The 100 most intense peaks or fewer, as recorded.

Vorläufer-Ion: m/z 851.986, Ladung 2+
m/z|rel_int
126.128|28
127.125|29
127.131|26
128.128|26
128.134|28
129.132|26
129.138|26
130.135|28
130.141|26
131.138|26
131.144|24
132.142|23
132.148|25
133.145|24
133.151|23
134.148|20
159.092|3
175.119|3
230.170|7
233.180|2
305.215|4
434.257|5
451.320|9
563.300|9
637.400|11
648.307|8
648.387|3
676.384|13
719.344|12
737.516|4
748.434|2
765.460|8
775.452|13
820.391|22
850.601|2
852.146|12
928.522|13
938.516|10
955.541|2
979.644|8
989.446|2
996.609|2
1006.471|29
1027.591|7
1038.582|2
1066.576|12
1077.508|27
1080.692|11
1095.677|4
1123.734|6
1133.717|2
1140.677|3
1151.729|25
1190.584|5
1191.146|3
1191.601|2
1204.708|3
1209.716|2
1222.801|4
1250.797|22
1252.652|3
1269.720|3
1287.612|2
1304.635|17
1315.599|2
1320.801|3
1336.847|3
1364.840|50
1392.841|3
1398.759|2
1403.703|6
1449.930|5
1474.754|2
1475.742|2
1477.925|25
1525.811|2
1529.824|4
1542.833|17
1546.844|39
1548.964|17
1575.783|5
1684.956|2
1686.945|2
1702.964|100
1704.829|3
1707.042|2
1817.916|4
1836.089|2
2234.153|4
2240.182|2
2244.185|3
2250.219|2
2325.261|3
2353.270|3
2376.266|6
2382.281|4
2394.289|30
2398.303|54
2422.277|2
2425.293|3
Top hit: [TMTpro]-EEIVYQWK[TMTpro]
Probability: 99%
Calculated monoisotopic mass: 1701.9587 Da; Explained intensity: 53%; Cleavages seen: 7 of 7; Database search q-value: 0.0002
Labelled peaks: 126.128 = reporter ion, 127.125 = reporter ion, 127.131 = reporter ion, 128.128 = reporter ion, 128.134 = reporter ion, 129.132 = reporter ion, 129.138 = reporter ion, 130.135 = reporter ion, 130.141 = reporter ion, 131.138 = reporter ion, 131.144 = reporter ion, 132.142 = reporter ion, 132.148 = reporter ion, 133.145 = reporter ion, 133.151 = reporter ion, 134.148 = reporter ion, 159.092 = imm W, 305.215 = whole tag, 434.257 = b1, 451.320 = y1, 563.300 = b2, 637.400 = y2, 648.387 = a3, 676.384 = b3, 748.434 = y3-NH3, 765.460 = y3, 775.452 = b4, 928.522 = y4, 938.516 = b5, 1027.591 = y5, 1038.582 = a6, 1066.576 = b6, 1140.677 = y6, 1252.652 = b7, 1269.720 = y7, 1702.964 = parent

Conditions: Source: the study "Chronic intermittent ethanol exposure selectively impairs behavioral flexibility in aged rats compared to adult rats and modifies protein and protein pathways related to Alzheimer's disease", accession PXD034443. Sample species: Rattus norvegicus. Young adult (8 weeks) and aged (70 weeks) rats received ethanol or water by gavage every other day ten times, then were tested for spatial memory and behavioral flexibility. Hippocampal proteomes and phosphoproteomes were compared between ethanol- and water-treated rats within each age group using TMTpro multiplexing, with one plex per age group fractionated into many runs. The sample: material: hippocampus; time: young adult (8 weeks old at start); tmt mix: ethanol gavage and water gavage rats; fraction: 3. The sample was digested using trypsin. MS/MS acquired on Q Exactive HF.